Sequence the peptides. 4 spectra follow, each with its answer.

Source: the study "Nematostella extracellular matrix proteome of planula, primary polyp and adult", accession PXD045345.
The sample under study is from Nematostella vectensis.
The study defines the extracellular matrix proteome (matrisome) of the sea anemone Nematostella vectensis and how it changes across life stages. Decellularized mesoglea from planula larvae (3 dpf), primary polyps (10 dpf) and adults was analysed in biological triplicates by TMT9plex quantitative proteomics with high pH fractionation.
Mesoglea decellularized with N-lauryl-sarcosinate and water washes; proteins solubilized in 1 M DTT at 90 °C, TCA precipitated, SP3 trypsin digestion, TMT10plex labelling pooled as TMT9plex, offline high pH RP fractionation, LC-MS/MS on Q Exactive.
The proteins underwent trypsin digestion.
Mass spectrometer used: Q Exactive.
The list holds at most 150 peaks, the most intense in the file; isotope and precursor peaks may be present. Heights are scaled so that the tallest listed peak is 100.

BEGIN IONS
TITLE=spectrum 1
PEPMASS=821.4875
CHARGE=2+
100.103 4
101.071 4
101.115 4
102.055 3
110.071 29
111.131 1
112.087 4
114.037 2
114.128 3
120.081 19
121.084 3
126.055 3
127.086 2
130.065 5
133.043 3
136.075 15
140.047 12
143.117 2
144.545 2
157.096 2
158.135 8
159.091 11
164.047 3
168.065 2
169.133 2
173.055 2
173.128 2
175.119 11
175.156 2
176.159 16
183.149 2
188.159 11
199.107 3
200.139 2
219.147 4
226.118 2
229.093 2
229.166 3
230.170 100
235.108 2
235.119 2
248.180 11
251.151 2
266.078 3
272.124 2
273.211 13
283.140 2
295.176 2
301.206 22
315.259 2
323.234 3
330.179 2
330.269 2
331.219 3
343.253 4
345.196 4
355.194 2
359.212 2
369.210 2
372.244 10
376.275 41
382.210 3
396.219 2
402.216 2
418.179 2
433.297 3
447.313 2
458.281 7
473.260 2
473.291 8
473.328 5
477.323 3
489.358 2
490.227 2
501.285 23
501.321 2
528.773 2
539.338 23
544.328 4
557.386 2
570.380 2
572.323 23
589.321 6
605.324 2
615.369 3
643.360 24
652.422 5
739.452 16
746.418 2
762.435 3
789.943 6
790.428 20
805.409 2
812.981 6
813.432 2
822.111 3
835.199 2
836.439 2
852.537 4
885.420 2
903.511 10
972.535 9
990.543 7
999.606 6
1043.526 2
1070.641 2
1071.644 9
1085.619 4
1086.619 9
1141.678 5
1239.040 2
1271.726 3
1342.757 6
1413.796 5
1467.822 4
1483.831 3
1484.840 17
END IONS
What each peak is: 102.055: imm. E, 120.081: imm. F, 121.084: imm. F M+1, 136.075: imm. Y, 230.170: cleaved tag, 272.124: int AEA, 273.211: a1, 301.206: b1, 372.244: b2, 376.275: y1, 473.291: a3, 501.285: b3, 539.338: y2, 544.328: a4, 572.323: b4, 615.369: a5, 643.360: b5, 652.422: y3, 739.452: y4, 762.435: a6, 790.428: b6, 852.537: y5, 903.511: b7, 972.535: b8-H2O, 990.543: b8, 999.606: y6, 1070.641: y7, 1085.619: b9-H2O, 1141.678: y8
Potential peptides:
1. [TMT6plex]-AAEAAFLSIYK[TMT6plex] | 0.99

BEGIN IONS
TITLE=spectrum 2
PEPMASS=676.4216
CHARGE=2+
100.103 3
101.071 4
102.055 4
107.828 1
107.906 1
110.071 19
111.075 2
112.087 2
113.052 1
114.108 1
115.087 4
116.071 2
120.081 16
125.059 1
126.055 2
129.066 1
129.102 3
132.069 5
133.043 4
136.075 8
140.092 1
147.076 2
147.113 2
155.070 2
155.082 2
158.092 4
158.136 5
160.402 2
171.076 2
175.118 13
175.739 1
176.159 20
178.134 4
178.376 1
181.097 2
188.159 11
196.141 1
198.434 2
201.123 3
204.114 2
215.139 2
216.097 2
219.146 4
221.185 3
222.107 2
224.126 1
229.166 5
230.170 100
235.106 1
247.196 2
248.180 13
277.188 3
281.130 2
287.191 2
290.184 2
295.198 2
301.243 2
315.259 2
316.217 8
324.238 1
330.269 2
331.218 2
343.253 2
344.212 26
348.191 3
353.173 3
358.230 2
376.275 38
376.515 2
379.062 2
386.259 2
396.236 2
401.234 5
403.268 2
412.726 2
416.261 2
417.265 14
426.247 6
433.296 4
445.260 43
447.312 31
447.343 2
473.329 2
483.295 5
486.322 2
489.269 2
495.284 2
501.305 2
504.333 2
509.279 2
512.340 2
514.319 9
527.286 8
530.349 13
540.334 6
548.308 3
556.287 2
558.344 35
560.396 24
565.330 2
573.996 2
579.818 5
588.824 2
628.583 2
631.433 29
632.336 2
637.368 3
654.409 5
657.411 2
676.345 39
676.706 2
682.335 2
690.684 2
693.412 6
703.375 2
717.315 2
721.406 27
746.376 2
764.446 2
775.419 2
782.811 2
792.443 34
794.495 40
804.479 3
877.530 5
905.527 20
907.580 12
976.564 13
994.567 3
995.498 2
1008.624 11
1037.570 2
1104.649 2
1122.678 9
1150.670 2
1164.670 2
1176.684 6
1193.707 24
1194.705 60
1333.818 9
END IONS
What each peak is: 136.075: imm. Y, 215.139: int TI, 230.170: cleaved tag, 235.106: int YA, 316.217: y4++, 344.212: b1, 348.191: int IYA, 376.275: y1, 417.265: a2, 445.260: b2, 447.312: y2, 530.349: a3, 540.334: b3-H2O, 558.344: b3, 560.396: y3, 631.433: y4, 693.412: a4, 721.406: b4, 764.446: a5, 775.419: b5-NH3, 792.443: b5, 794.495: y5, 877.530: a6, 905.527: b6, 907.580: y6, 976.564: b7, 1008.624: y7
Potential peptides:
1. [TMT6plex]-NTIYALAK[TMT6plex] | 0.99

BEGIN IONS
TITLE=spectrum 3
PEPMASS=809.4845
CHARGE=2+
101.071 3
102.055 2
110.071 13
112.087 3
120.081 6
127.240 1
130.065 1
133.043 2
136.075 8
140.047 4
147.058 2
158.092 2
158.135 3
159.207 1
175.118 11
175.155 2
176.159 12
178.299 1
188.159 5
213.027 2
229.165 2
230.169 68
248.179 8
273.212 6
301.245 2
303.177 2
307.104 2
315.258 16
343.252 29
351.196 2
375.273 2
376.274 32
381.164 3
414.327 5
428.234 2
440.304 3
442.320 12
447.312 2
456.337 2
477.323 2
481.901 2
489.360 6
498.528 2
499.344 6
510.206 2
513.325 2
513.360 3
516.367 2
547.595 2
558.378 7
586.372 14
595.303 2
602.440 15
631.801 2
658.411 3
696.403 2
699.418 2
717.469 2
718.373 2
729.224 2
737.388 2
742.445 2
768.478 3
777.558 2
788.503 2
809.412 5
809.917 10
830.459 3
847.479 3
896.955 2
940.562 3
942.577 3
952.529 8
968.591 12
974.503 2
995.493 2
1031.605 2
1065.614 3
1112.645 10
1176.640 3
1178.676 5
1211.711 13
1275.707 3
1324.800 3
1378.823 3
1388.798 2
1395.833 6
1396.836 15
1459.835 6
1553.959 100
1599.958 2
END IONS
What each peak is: 230.169: cleaved tag, 315.258: a1, 343.252: b1, 376.274: y1, 414.327: a2, 442.320: b2, 489.360: y2, 499.344: b3, 558.378: a4, 586.372: b4, 602.440: y3, 717.469: y4, 788.503: y5, 830.459: b6, 952.529: b8-CH4SO, 968.591: y7-CH4SO, 1065.614: b9-CH4SO, 1112.645: y9-CH4SO, 1176.640: y9, 1211.711: y10-CH4SO, 1275.707: y10
Potential peptides:
1. [TMT6plex]-IVGSPM[Oxidation]ADLLK[TMT6plex] | 0.99

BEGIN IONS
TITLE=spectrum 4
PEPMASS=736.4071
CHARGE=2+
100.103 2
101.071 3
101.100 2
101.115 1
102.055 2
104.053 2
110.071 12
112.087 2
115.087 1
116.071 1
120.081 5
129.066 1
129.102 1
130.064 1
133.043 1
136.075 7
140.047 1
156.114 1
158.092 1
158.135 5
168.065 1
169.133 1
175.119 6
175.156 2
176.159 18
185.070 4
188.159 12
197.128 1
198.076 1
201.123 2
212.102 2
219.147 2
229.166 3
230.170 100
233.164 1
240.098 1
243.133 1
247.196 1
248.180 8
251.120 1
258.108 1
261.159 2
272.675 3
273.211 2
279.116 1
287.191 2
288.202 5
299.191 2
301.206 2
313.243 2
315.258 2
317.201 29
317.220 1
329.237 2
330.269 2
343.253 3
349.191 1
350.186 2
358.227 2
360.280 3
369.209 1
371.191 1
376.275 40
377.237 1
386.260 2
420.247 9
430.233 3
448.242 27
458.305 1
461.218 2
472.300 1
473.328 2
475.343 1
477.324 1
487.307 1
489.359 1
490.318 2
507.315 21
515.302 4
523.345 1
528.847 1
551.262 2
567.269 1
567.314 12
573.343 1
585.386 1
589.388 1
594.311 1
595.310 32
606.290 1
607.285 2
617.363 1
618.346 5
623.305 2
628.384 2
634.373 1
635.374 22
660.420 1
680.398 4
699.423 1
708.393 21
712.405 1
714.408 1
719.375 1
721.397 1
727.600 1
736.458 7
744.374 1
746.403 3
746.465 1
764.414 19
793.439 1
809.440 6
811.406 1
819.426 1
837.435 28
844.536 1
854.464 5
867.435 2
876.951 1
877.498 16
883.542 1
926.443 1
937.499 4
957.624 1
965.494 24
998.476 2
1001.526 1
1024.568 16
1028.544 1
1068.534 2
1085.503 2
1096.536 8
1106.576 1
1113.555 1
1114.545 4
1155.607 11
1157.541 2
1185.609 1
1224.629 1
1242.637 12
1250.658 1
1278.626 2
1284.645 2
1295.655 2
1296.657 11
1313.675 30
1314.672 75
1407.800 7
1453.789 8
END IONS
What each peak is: 101.071: imm. Q, 102.055: imm. E, 104.053: imm. M, 120.081: imm. F, 230.170: cleaved tag, 233.164: int FL-CO, 240.098: int EQ-H2O, 243.133: int LE, 251.120: int MF-CO, 258.108: int EQ, 261.159: int FL, 279.116: int MF, 317.201: b1, 371.191: int LEQ, 376.275: y1, 420.247: a2, 430.233: b2-H2O, 448.242: b2, 507.315: y2, 567.314: a3, 595.310: b3, 617.363: y3-H2O, 618.346: y3-NH3, 635.374: y3, 680.398: a4, 708.393: b4, 746.403: y4-H2O, 764.414: y4, 809.440: a5, 819.426: b5-H2O, 837.435: b5, 877.498: y5, 937.499: a6, 965.494: b6, 1024.568: y6, 1068.534: a7, 1096.536: b7, 1155.607: y7
Potential peptides:
1. [TMT6plex]-SMFLEQMK[TMT6plex] | 0.99